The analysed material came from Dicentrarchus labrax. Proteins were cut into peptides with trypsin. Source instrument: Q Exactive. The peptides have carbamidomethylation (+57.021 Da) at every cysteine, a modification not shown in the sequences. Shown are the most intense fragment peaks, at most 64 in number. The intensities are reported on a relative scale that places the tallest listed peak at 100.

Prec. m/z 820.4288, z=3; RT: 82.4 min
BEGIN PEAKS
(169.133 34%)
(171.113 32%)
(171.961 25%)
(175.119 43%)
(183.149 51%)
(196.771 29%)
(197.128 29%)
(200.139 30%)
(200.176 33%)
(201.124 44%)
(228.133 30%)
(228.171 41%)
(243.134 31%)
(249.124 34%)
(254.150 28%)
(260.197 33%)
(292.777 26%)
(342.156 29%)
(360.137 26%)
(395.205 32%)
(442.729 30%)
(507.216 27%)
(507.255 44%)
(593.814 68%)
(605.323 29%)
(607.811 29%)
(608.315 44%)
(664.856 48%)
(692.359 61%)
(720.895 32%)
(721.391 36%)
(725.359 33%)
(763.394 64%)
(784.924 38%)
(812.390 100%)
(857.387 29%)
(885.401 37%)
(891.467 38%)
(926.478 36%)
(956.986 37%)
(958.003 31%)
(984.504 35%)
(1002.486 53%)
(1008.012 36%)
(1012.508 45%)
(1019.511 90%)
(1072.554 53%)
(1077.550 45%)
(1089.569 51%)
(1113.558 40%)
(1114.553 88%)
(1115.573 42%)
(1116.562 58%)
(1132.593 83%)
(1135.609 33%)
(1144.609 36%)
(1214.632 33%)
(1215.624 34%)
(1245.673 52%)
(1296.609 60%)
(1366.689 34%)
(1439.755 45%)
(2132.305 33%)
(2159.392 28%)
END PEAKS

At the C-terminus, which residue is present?
Lysine, i.e. K.

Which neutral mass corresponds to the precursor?
Using (m/z − 1.00728) × 3, the mass is 2458.265 Da.

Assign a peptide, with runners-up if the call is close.
KVAFTGSTEVGHLIQQASGSSNLK
Estimated confidence: fairly high, 90%

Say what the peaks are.
- a2, 200.176
- b2, 228.171
- y2, 260.197
- y6, 605.323
- b12^2, 607.811
- y7, 692.359
- b14^2, 720.895
- b14^2 M+1, 721.391
- y8, 763.394
- b15^2, 784.924
- y19^2, 956.986
- y10-NH3, 1002.486
- y10, 1019.511
- b11, 1077.550
- y11-NH3, 1115.573
- y22^2, 1116.562
- y11, 1132.593
- y12, 1245.673
- y14, 1439.755